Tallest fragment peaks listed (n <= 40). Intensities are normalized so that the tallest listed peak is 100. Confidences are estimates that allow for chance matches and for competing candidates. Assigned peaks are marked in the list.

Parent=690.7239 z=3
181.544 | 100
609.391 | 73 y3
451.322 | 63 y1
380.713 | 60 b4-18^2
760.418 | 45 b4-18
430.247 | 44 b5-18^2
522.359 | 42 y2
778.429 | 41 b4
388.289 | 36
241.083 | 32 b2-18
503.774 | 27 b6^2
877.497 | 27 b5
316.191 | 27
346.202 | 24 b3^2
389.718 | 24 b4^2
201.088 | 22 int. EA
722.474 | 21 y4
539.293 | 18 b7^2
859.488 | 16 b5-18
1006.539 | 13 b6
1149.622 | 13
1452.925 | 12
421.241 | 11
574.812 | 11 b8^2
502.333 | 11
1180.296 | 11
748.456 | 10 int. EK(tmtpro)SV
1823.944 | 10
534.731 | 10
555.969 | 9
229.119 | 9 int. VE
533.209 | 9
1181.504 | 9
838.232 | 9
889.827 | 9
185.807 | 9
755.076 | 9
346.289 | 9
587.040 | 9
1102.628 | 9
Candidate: (ac)-SEK(tmtpro)SVEAAAELSAK(tmtpro), probability 99%
Molecular formula: C77[13C]14H154N18[15N]4O31
Theoretical neutral mass: 2069.1501 Da
Precursor error: -0.1 ppm
Backbone bonds with an ion: 10 of 13
Observed mass: 2069.150 Da
Stretches of unproven order: S1-K3, A9-E10

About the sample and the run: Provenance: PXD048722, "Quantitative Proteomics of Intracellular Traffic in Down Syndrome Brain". Sample species: Mus musculus. The sample: strain: Ts65Dn x B6C3F1 offspring; material: cerebral cortex synaptic fraction; extract: Triton-insoluble synaptic fraction. Proteins were proteolysed with trypsin. MS instrument: Orbitrap Fusion.